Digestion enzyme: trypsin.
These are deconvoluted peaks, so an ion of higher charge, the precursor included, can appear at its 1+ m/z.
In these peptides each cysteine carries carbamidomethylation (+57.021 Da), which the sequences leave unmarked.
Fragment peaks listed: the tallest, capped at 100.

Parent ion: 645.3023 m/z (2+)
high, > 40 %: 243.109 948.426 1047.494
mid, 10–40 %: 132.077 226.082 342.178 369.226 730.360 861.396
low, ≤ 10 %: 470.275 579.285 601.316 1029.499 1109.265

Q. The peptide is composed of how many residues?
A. Its length is 11 residues.

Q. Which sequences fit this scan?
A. NQVSMEMTPPR [99%]

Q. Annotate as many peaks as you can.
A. [(226.082, "b2-17"), (243.109, "b2"), (342.178, "b3"), (369.226, "y3"), (470.275, "y4"), (579.285, "y10-18^2"), (601.316, "y5"), (730.360, "y6"), (861.396, "y7"), (948.426, "y8"), (1029.499, "y9-18"), (1047.494, "y9")]

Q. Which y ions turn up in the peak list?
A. y3, y4, y5, y6, y7, y8 and y9.

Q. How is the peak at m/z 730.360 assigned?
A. At m/z 730.360 the ion is y6, which denotes the last 6 residues (EMTPPR), charge 1+.

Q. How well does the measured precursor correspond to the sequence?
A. The calculated m/z comes out at 645.3025, for an error of -0.3 ppm.